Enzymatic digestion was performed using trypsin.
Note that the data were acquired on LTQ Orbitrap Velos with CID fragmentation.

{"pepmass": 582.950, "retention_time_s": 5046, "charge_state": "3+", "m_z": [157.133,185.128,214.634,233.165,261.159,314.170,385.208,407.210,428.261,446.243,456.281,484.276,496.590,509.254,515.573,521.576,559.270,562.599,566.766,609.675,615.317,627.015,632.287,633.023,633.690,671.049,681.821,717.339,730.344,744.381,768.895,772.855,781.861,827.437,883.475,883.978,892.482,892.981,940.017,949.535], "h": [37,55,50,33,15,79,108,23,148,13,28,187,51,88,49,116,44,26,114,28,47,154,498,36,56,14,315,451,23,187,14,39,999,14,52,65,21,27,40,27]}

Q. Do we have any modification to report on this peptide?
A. No reportable modification.

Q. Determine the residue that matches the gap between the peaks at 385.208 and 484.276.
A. Taking the difference yields 99.068, in agreement with valine (V), residue mass 99.068.

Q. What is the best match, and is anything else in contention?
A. ALEAVMDGFHVMPMAK
Probability correct: 99%
Other contenders: none

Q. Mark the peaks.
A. {"a2": 157.133, "b2": 185.128, "b3": 314.170, "b4": 385.208, "y7(2+)": 407.210, "y4": 446.243, "a5": 456.281, "b5": 484.276, "y9(2+)": 509.254, "y14(3+)": 521.576, "y15(3+)": 559.270, "y10(2+)": 566.766, "b6": 615.317, "y11(2+)": 632.287, "y12(2+)": 681.821, "y13(2+)": 717.339, "b7": 730.344, "y14-18(2+)": 772.855, "y14(2+)": 781.861}